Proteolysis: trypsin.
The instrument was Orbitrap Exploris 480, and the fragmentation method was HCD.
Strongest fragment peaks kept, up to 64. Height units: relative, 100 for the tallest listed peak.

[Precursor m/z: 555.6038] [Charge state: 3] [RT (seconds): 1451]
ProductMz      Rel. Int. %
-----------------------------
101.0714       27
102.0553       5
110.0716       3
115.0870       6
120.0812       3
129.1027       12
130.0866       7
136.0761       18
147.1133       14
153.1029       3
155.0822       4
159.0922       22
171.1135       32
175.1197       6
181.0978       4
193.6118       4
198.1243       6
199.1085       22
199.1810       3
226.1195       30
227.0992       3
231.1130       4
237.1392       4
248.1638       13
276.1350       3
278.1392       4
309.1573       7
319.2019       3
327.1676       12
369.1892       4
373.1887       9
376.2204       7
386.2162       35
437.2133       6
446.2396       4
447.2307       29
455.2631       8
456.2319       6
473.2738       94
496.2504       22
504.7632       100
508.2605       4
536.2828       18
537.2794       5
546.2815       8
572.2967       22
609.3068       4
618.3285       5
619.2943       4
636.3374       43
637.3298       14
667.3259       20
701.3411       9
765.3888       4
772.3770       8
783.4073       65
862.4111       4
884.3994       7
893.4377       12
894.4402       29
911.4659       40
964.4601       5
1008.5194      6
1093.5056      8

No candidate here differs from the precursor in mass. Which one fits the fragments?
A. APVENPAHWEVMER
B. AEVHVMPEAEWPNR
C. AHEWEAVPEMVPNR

Selected: B, AEVHVMPEAEWPNR.

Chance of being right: 98%
What each peak is:
102.0553  immonium E
110.0716  immonium H
159.0922  immonium W
175.1197  y(1)
193.6118  y(3)++
278.1392  y(4)-NH3++
369.1892  y(3)-NH3
386.2162  y(3)
437.2133  b(4)
536.2828  b(5)
572.2967  y(4)
667.3259  b(6)
701.3411  y(5)
772.3770  y(6)
884.3994  y(7)-NH3
964.4601  b(9)
1093.5056  b(10)